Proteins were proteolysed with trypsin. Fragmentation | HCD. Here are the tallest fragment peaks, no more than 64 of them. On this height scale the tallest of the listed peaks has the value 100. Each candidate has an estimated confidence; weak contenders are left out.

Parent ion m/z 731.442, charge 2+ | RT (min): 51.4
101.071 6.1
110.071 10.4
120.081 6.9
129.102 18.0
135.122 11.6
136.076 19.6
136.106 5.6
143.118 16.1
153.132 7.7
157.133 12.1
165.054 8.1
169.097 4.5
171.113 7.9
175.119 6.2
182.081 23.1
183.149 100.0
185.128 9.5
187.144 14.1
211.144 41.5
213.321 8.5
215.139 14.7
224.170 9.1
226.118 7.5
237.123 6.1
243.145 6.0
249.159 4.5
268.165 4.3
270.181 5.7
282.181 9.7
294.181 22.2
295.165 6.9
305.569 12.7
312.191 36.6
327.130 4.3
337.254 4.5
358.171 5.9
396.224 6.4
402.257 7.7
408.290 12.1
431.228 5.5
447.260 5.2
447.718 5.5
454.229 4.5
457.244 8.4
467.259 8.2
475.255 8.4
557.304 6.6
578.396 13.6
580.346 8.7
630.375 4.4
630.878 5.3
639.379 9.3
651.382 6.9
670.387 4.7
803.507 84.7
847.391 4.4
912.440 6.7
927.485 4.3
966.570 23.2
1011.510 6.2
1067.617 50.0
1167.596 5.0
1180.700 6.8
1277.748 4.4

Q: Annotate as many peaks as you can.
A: [(803.51, "y8"), (1067.62, "y10"), (312.19, "int PIT"), (966.57, "y9"), (294.18, "int PIT-H2O"), (136.08, "imm. Y"), (578.40, "y6"), (157.13, "a2"), (408.29, "y4"), (135.12, "y1-H2O"), (282.18, "b3"), (185.13, "b2"), (639.38, "y12(2+)"), (224.17, "y2"), (580.35, "int PQGLAL"), (475.26, "int PITY"), (467.26, "int PQGLA"), (402.26, "y8(2+)"), (153.13, "y1"), (1180.70, "y11"), (396.22, "int PQGL"), (101.07, "imm. Q"), (136.11, "y1-NH3"), (630.88, "y12-H2O(2+) isotope"), (337.25, "y3"), (1277.75, "y12"), (630.38, "y12-H2O(2+)")]

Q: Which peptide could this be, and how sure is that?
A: LAPITYPQGLALAK(+6.02) (0.99)

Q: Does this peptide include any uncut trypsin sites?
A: Missed sites: 0.